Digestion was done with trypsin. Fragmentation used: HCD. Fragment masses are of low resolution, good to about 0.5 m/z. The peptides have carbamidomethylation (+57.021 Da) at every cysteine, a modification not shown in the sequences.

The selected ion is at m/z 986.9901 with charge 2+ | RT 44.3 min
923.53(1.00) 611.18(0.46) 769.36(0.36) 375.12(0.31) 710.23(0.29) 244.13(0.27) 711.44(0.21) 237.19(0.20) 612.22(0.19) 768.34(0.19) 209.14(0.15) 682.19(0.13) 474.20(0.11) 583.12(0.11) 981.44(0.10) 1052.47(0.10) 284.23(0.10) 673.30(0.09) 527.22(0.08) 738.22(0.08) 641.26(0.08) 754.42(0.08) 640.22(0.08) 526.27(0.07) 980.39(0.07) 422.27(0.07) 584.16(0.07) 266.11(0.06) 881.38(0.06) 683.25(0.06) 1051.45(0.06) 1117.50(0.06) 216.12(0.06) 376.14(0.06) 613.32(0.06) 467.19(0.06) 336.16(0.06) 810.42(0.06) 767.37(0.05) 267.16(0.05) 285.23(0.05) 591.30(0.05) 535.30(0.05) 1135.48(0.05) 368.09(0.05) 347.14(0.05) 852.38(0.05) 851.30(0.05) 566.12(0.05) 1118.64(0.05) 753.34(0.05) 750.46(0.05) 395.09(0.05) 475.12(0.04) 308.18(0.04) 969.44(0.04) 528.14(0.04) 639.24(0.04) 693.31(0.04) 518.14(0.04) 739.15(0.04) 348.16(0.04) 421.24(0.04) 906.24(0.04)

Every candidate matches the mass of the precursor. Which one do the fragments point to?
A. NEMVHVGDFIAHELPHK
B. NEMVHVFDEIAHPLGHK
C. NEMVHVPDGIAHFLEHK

Candidate C.

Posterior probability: 99%
Fragment assignments:
mz,ion
284.23,y2
526.27,y4
673.30,y5
810.42,y6
881.38,y7
1051.45,y9
750.46,y13 2+
244.13,b2
375.12,b3
474.20,b4
611.18,b5
710.23,b6
266.11,y2-H2O
395.09,y3-H2O
693.31,b6-NH3
216.12,a2
347.14,a3
583.12,a5
682.19,a6 or y12 2+
376.14,b3 isotope
475.12,b4 isotope
612.22,b5 isotope